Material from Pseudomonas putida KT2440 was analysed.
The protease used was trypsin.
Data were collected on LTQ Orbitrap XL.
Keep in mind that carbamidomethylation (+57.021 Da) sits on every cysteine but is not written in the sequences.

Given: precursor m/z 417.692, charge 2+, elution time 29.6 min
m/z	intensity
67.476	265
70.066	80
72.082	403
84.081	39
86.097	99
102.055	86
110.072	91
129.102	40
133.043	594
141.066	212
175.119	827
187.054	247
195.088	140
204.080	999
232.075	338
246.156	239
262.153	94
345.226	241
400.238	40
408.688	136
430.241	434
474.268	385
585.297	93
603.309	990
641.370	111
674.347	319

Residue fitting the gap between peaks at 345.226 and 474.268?
Observed difference: 129.042. Matching residue: glutamate (E). Residue mass: 129.043.

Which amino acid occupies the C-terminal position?
Arginine, R.

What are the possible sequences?
CAEEVAR [99%]

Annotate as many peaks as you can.
mz,ion
72.08,imm. V
102.06,imm. E
133.04,a1
175.12,y1
204.08,a2
232.08,b2
246.16,y2
345.23,y3
408.69,p-18^2
474.27,y4
585.30,y5-18
603.31,y5
674.35,y6